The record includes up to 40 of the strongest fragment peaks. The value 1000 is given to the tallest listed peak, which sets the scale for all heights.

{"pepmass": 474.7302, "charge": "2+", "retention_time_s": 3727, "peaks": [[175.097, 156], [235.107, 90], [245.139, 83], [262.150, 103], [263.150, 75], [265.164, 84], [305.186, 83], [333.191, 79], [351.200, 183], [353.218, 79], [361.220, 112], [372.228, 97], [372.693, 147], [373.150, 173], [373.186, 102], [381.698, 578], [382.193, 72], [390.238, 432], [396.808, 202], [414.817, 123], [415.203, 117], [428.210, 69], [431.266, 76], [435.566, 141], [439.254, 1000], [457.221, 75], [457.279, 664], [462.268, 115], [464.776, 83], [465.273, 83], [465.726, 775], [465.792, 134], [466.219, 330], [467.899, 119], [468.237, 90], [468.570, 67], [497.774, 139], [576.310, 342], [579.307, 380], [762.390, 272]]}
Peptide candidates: {"DAWNTVSR": "99%"}
Modified residues: none
Formula: C40H61N13O14
Calculated mass: 947.4461 Da
Error: -0.3 ppm
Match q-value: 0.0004
Protein match: Mitochondrial import inner membrane translocase subunit Tim13 (TIMM13, Q9Y5L4)
Position in protein: 75-82
Protein's organism: Homo sapiens
Order not fixed by the main ion series: D1-A2, S7-R8
Annotated peaks: 262.150 y2; 361.220 y3; 462.268 y4; 576.310 y5; 762.390 y6; 381.698 y6 2+; 373.150 b3; 372.693 y6-H2O 2+; 373.186 y6-NH3 2+; 465.726 prec-H2O 2+; 466.219 prec-NH3 2+

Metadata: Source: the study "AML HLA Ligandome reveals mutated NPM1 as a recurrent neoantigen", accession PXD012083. Sample source (organism): Homo sapiens. Recorded for this sample: material: peripheral blood mononuclear cells; clinical group: acute myeloid leukemia; extract: HLA-bound peptides (immunoprecipitation). The spectra come from peptides that were not subjected to protease digestion. Spectra were acquired by CID fragmentation.